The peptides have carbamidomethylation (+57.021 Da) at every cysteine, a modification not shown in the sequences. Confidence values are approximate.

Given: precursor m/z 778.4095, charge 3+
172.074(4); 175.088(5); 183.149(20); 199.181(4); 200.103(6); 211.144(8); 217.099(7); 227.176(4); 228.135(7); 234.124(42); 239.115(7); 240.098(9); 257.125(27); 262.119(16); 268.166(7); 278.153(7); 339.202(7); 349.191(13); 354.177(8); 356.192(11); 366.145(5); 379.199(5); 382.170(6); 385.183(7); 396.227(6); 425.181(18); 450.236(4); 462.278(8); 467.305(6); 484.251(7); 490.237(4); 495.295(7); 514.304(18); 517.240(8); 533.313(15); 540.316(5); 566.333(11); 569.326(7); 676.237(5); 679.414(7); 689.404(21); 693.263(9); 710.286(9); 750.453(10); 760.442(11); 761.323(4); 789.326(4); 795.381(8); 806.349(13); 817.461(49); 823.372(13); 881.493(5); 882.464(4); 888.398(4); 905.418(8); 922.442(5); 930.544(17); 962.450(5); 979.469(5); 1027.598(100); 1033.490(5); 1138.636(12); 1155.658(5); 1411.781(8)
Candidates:
  NFYGGNGIVGAQQPLGAGVALAMK, secure
Modifications: none
Elemental formula: C104H165N29O30S
Precursor error: +2.9 ppm
Explained intensity: 78%
Peak labels: 278.15 y2 | 349.19 y3 | 462.28 y4 | 533.31 y5 | 689.40 y7 | 760.44 y8 | 817.46 y9 | 930.54 y10 | 1027.60 y11 | 514.30 y11++ | 1155.66 y12 | 1411.78 y15 | 262.12 b2 | 425.18 b3 | 710.29 b7 | 823.37 b8 | 922.44 b9 | 979.47 b10 | 1138.64 y12-NH3 | 693.26 b7-NH3 | 806.35 b8-NH3 | 905.42 b9-NH3 | 962.45 b10-NH3 | 234.12 a2 | 795.38 a8 | 183.15 internal PL-CO | 200.10 internal AQ | 211.14 internal PL | 228.14 internal VGA | 257.13 internal QQ | 268.17 internal PLG | 339.20 internal QPL | 354.18 internal QQP | 356.19 internal VGAQ | 385.18 internal GAQQ | 396.23 internal QPLG | 495.30 internal PLGAGV

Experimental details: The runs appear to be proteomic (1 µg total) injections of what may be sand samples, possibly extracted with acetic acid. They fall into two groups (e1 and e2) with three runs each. Proteins were proteolysed with trypsin. Fragmentation: HCD.